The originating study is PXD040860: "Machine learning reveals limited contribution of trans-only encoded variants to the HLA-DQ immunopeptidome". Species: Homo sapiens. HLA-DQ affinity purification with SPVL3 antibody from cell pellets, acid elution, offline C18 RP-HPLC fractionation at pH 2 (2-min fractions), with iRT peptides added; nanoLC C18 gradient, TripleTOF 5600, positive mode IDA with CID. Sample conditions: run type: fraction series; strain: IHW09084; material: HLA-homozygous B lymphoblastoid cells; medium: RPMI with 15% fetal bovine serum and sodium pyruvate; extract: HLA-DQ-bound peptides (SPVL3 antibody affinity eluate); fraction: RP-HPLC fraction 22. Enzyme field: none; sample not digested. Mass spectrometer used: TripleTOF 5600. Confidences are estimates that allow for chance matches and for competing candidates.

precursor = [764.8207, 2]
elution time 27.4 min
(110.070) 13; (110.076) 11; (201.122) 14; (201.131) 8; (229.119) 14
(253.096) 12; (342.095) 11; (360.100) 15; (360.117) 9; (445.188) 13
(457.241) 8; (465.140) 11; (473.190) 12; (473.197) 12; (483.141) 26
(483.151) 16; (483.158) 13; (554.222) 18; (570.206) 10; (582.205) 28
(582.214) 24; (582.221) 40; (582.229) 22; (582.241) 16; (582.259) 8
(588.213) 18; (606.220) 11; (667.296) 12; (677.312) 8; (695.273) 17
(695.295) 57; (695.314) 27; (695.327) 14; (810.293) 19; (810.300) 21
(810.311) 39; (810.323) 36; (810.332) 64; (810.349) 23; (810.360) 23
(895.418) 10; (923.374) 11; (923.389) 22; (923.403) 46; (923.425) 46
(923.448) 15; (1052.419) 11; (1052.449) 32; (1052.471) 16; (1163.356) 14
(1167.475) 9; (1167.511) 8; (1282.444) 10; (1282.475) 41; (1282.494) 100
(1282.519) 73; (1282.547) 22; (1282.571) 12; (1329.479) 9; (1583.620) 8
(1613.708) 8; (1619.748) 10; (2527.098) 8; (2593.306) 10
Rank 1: HDDDVIDIEDDLD
Confidence: very strong, 99%
Elemental formula: C62H93N15O30; Mass error: +3.6 ppm; Share of listed intensity explained: 31%; Bond coverage: 9 of 12; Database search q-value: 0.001; Protein: Calnexin (CANX, P27824); Stretches of unproven order: H1-D2, L12-D13
Ion assignments: 110.070 (immonium H), 229.119 (y2-H2O+), 253.096 (b2+), 360.100 (int(EDD)), 465.140 (b4-H2O+), 483.151 (b4+), 554.222 (a5+), 582.214 (b5+), 588.213 (y5-H2O+), 606.220 (y5+), 695.295 (b6+), 810.323 (b7+), 895.418 (a8+), 923.403 (b8+), 1052.449 (b9+), 1167.475 (b10+), 1282.519 (b11+)